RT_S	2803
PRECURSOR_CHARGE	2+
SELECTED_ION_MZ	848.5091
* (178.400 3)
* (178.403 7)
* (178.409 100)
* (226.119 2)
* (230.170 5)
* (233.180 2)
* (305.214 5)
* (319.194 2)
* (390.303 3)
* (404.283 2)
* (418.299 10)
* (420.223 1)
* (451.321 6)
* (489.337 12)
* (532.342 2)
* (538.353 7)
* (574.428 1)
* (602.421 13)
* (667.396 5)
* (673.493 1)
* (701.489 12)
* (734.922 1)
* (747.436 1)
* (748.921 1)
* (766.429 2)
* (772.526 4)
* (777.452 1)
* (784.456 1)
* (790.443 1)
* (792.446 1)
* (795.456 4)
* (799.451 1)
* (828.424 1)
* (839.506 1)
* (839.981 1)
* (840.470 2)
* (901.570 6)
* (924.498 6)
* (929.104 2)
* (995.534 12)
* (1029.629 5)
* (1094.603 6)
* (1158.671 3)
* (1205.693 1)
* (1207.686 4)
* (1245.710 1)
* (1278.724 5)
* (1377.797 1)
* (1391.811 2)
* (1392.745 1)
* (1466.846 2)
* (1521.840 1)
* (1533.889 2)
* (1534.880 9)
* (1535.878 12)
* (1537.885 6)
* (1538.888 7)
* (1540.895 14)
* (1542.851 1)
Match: [TMTpro]-LALVAEQESK[TMTpro]
Estimated probability: 99%
Elemental formula: C63[13C]14H132N14[15N]4O23 | Calculated mass: 1695.0064 Da | Matched intensity: 40% | Bonds covered: 9 of 9 | Protein match: E3 ubiquitin-protein ligase UBR4 (UBR4, Q5T4S7) | Location: 4542-4551 | Observed mass: 1695.004 Da
Assigned peaks: intact tag (305.214); a1+ (390.303); b1+ (418.299); y1+ (451.321); b2+ (489.337); y2+ (538.353); a3+ (574.428); b3+ (602.421); y3+ (667.396); a4+ (673.493); b4+ (701.489); b5+ (772.526); y4+ (795.456); parent-H2O++ (839.506); b6+ (901.570); y5+ (924.498); y6+ (995.534); b7+ (1029.629); y7+ (1094.603); b8+ (1158.671); y8+ (1207.686); b9+ (1245.710); y9+ (1278.724)

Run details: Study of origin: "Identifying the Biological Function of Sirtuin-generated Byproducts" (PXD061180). Sample organism: Homo sapiens. Experimental condition: strain: HCT116; material: cell lysate; extract: soluble fraction after 48-58 °C heat gradient; multiplexed treatments: water control, O-acetyl-ADP-ribose, ADP-ribose, nicotinamide, NAD, AMP (1 mM each). Digested with trypsin. Spectra from Orbitrap Fusion Lumos, fragmentation method HCD.